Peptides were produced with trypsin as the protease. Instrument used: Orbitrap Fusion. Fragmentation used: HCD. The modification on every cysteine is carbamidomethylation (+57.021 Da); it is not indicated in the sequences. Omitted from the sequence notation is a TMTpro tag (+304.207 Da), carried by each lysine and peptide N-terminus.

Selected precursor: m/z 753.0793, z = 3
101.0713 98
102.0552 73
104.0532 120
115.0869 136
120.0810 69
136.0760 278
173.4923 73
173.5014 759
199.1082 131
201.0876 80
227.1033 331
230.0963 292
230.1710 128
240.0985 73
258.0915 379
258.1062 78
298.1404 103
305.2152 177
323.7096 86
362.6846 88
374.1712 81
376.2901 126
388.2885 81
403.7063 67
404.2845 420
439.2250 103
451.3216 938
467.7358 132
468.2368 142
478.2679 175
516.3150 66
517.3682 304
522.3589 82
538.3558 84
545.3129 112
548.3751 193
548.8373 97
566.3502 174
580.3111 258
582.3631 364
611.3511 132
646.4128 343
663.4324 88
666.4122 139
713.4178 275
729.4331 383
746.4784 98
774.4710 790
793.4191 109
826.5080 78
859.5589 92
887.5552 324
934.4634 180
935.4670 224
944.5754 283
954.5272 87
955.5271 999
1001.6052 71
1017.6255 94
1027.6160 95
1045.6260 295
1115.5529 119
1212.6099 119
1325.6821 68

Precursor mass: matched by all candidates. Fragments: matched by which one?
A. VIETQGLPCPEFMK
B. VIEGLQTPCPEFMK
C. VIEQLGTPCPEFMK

C

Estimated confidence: very strong
Peak labels: 101.0713 = immonium Q, 102.0552 = immonium E, 104.0532 = immonium M, 120.0810 = immonium F, 199.1082 = TP internal, 227.1033 = PE internal, 230.0963 = PC-CO internal, 258.0915 = PC internal, 305.2152 = tag ion, 374.1712 = PEF internal, 376.2901 = a1+, 404.2845 = b1+, 451.3216 = y1+, 478.2679 = y5++, 517.3682 = b2+, 582.3631 = y2+, 646.4128 = b3+, 729.4331 = y3+, 746.4784 = a4+, 774.4710 = b4+, 859.5589 = a5+, 887.5552 = b5+, 944.5754 = b6+, 955.5271 = y5+, 1017.6255 = a7+, 1027.6160 = b7-H2O+, 1045.6260 = b7+, 1115.5529 = y6+, 1212.6099 = y7+
Probable second peptide in the scan: M(+15.99)GAPEAGMAEYLFDK (3+, m/z 752.05): 566.3502 = y2+, 580.3111 = b3+, 713.4178 = y3+, 826.5080 = y4+, 934.4634 = b7+